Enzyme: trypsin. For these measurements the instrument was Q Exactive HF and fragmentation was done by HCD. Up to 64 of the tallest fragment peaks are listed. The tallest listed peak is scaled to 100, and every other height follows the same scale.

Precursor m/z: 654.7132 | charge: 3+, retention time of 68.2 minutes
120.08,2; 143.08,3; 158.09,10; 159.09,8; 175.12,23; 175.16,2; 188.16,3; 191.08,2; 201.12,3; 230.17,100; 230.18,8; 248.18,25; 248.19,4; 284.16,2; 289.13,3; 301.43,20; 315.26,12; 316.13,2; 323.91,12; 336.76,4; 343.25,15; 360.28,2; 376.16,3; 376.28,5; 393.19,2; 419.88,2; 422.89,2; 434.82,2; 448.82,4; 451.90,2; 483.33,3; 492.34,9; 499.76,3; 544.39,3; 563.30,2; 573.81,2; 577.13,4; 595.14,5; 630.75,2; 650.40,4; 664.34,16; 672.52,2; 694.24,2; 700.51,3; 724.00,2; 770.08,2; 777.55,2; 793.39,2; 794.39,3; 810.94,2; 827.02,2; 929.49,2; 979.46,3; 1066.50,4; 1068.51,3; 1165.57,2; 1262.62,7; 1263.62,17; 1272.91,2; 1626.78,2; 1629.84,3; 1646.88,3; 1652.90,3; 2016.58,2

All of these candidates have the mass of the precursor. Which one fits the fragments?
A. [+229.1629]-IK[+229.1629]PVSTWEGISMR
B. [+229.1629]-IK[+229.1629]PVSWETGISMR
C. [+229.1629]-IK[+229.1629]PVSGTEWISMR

B ([+229.1629]-IK[+229.1629]PVSWETGISMR).

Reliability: 0.99
Assignments:
230.17 → whole tag
175.12 → y1
664.34 → y6
343.25 → b1
315.26 → a1
158.09 → y1-NH3
492.34 → b5²⁺
159.09 → imm. W
1262.62 → y11
1066.50 → y9
448.82 → b4²⁺
376.16 → y3-NH3
979.46 → y8
700.51 → b2
289.13 → y2-NH3
483.33 → b5-H2O²⁺
793.39 → y7
1165.57 → y10
563.30 → y5
672.52 → a2
393.19 → y3
284.16 → internal PVS